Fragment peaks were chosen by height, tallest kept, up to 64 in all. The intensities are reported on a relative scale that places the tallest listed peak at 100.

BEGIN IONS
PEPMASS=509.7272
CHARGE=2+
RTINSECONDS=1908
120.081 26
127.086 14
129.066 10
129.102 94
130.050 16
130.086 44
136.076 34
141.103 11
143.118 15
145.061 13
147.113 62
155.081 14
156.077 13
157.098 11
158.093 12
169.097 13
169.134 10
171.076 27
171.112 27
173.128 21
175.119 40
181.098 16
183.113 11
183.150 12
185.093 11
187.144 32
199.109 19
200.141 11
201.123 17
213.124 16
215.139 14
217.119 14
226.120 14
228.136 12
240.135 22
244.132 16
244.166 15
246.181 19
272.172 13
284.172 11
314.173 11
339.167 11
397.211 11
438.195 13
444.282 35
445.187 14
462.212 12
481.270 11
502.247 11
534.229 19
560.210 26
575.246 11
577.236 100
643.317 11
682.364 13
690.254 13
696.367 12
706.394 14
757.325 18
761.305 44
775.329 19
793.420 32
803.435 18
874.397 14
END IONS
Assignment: (carb)-TIADMC(cam)HK
Posterior probability: 90%
PTMs: carbamylation on the N-terminus and carbamidomethylation on C6
Chemical formula: C40H67N13O14S2
Explained intensity: 24%
Cleavages seen: 5 of 7
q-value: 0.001
Neutral mass: 1017.440 Da
Residues whose order the peaks leave open: A3-M5
Annotated peaks:
y1-H2O+ 129.10
y1-NH3+ 130.09
b1+ 145.06
y1+ 147.11
b2-H2O+ 240.14
y2+ 284.17
b5+ 575.25
y6+ 761.31
y7+ 874.40

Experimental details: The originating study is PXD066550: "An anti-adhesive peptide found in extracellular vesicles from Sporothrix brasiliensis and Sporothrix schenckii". This one is from Sporothrix sp. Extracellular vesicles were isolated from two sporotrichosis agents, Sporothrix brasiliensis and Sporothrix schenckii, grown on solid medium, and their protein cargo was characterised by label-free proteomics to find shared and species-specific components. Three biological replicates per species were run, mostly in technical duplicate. EVs lyophilized, bead-lysed in 8 M urea, reduced (DTT), alkylated (iodoacetamide), trypsin-digested, stage-tip desalted; nanoLC C18 90-min gradient on Orbitrap Exploris 480, DDA with HCD. The protein sample was treated with trypsin for digestion. Instrument used: Orbitrap Exploris 480. Fragmentation used: HCD.